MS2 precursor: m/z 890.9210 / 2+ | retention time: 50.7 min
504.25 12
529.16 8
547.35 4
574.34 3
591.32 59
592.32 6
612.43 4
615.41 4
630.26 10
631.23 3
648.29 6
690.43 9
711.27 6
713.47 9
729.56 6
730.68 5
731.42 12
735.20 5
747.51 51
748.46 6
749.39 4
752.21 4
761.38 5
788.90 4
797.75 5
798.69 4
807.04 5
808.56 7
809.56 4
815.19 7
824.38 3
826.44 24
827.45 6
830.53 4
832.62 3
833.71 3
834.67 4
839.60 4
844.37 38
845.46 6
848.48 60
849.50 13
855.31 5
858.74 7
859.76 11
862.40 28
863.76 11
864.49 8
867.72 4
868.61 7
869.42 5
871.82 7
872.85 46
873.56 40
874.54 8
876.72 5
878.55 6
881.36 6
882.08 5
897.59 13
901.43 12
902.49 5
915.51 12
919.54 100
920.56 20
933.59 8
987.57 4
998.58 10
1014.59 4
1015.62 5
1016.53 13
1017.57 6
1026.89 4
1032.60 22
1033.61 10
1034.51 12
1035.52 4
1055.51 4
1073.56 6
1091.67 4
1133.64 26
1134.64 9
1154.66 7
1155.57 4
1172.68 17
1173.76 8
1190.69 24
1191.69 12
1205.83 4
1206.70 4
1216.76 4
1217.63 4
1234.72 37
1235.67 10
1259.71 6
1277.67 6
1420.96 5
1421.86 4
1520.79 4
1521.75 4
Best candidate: DGSTWTTIATGVSNENK (prob. 99%)
Calculated monoisotopic mass: 1779.8275 Da
Backbone bonds with an ion: 11 of 16
Precursor neutral mass: 1779.827 Da
Ion assignments: y4 504.25; b5 547.35; y5-NH3 574.34; y5 591.32; y5 iso1 592.32; b6-H2O 630.26; b6-H2O iso1 631.23; b6 648.29; y6 690.43; b7-H2O 731.42; y7 747.51; y7 iso1 748.46; b7 749.39; y8-H2O 830.53; b8-H2O 844.37; b8-H2O iso1 845.46; y8 848.48; y8 iso1 849.50; b8 862.40; y9-H2O 901.43; b9-H2O 915.51; y9 919.54; y9 iso1 920.56; b9 933.59; y10-H2O 1014.59; y10-NH3 1015.62; b10-H2O 1016.53; b10-H2O iso1 1017.57; y10 1032.60; y10 iso1 1033.61; b10 1034.51; b10 iso1 1035.52; b11-H2O 1073.56; b11 1091.67; y11 1133.64; y11 iso1 1134.64; b12-H2O 1172.68; b12-H2O iso1 1173.76; b12 1190.69; b12 iso1 1191.69; y12-H2O 1216.76; y12-NH3 1217.63; y12 1234.72; y12 iso1 1235.67; b13-H2O 1259.71; b13 1277.67; b15 1520.79; y14 1521.75

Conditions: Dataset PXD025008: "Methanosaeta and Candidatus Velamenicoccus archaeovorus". Recorded for this sample: run type: fraction series; organism: Methanosaeta and Candidatus Velamenicoccus archaeovorus (enrichment culture); material: cells; medium: methanogenic medium with limonene as carbon source; extract: 10 000 S pellet (10kS cells); fraction: gel slice 04. Proteins were proteolysed with trypsin. MS/MS on LTQ Orbitrap Velos, fragmentation by CID. Expect fragment mass errors of up to 0.5 m/z.